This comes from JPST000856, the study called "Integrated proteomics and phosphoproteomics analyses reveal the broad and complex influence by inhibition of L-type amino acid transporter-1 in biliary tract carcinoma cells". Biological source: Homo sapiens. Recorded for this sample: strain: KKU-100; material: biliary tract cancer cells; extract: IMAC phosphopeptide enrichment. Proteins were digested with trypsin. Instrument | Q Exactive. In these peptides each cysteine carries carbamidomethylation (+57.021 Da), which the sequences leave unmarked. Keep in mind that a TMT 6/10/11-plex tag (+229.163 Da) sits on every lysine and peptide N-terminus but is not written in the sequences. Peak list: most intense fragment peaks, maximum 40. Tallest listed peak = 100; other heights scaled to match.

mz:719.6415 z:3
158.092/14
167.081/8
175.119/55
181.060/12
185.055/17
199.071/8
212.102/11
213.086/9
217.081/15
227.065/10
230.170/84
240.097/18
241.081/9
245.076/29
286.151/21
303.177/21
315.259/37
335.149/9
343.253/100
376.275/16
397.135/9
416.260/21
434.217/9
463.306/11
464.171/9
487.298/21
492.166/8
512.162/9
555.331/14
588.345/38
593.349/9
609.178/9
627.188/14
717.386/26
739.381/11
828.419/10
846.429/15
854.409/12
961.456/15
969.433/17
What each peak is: 158.092 = y(1)-NH3, 175.119 = y(1), 213.086 = internal PD, 217.081 = internal DE-CO, 227.065 = internal DE-H2O, 230.170 = intact tag, 245.076 = internal DE, 286.151 = y(2)-NH3, 303.177 = y(2), 315.259 = a(1), 343.253 = b(1), 416.260 = y(3), 487.298 = y(4), 555.331 = b(3), 588.345 = y(5), 717.386 = y(6), 739.381 = b(5)-H3PO4, 828.419 = y(7)-H2O, 846.429 = y(7), 854.409 = b(6)-H3PO4, 961.456 = y(8), 969.433 = b(7)-H3PO4
What it could be:
1) LPDS[Phospho]DDDEDEETAIQR (firm, 99%)
Intensity explained: 75%; Bonds covered: 10 of 15